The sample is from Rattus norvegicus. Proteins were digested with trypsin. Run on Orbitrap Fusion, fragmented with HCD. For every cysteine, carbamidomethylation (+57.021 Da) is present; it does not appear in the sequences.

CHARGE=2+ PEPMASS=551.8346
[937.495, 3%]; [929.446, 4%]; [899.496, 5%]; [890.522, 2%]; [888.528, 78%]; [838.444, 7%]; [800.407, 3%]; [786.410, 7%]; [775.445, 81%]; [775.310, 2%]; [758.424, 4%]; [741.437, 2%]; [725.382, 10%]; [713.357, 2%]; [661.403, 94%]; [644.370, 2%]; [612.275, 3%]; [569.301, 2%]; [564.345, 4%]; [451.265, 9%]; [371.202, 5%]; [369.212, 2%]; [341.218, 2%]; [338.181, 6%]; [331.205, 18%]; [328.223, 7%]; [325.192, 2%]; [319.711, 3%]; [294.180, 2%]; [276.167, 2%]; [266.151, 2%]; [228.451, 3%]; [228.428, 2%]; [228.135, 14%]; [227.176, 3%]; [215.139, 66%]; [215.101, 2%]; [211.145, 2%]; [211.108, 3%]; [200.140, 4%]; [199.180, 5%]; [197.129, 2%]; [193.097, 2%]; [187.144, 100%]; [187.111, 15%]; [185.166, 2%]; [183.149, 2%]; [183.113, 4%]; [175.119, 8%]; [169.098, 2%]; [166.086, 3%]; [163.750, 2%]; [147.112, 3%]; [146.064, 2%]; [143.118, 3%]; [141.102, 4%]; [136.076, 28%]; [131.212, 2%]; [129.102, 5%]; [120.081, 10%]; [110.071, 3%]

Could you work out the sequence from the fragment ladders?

Precursor (2+) at m/z 551.8346: neutral mass 1101.655 Da.

Reading the y ions from the C-terminus, with water plus a proton (19.018) as the start:
y1 175.119: +156.101 = R
y2 338.181: +163.062 = Y
y3 451.265: +113.084 = L/I
y4 564.345: +113.080 = L/I
y5 661.403: +97.058 = P
y6 775.445: +114.042 = N
y7 888.528: +113.083 = L/I
From the last y ion to the intact peptide (MH+): 214.13 = a gap that may be L/I + T (this step gives no order)

Take a proton (1.007) as the start and read the b series from the N-terminus:
b2 215.139: +214.132 = a gap that may be L/I + T (this step gives no order)
b3 328.223: +113.084 = L/I

These singly charged ions give only part of the sequence: {214.132}LNPLLYR. L is written for L/I.

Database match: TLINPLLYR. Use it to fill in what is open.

214.132 Da is TL, whose residues add up to 214.132.
The whole peptide comes to 1101.655 Da, against 1101.655 measured.

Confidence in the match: 99%
Peak annotations: 187.144 [a2], 661.403 [y5], 775.445 [y6], 888.528 [y7], 215.139 [b2], 136.076 [immonium Y], 331.205 [y5++], 228.135 [internal-IN], 451.265 [y3], 175.119 [y1], 328.223 [b3], 338.181 [y2], 199.180 [internal-LI-CO], 758.424 [y6-NH3], 564.345 [y4], 200.140 [internal-IN-CO], 227.176 [internal-LI], 341.218 [internal-LIN], 197.129 [b2-H2O], 644.370 [y5-NH3], 183.149 [internal-PL-CO], 211.145 [internal-PL]